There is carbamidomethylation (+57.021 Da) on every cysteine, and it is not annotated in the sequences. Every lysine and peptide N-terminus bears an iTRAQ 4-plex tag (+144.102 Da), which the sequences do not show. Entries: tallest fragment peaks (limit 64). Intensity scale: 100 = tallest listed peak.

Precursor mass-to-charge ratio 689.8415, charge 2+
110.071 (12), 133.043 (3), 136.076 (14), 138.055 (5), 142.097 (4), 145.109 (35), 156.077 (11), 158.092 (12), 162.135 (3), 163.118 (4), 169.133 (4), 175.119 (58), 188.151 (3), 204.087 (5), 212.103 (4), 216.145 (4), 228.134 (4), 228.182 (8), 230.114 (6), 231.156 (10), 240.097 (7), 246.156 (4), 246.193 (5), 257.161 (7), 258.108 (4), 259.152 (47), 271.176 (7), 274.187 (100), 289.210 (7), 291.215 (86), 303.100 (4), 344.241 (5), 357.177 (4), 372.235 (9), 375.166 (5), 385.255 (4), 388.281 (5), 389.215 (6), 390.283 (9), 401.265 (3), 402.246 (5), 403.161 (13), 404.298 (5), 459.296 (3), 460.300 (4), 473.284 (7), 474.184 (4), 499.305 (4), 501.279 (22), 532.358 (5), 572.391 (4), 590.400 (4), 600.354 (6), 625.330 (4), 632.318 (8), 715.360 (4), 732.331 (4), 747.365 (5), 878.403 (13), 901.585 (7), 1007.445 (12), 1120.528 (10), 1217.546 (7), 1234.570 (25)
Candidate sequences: {"NIEMTQEDVR": "almost certain"}
PTMs: only the fixed ones
Theoretical neutral mass: 1377.6680 Da
Precursor mass error: +0.3 ppm
Bonds covered: 7 of 9
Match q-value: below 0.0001
Protein match: U5 small nuclear ribonucleoprotein 200 kDa helicase (Snrnp200, Q6P4T2)
Organism: Mus musculus
Order not fixed by the main ion series: T5-E7
Peak assignments:
mz,ion
145.109,whole tag
158.092,y1-NH3
175.119,y1
212.103,int. TQ-H2O
230.114,int. TQ
231.156,a1
240.097,int. QE-H2O
257.161,y2-NH3
258.108,int. QE
259.152,b1
274.187,y2
344.241,a2
372.235,b2
389.215,y3
473.284,a3
474.184,int. TQED
501.279,b3
632.318,b4
715.360,b5-H2O
747.365,y6
878.403,y7
1007.445,y8
1120.528,y9

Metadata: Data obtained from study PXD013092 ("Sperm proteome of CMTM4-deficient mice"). Source species: Mus musculus. Sample details: material: sperm; itraq mix: Cmtm4 knockout and wild type. Protein cleavage by trypsin. Acquisition was done on Q Exactive.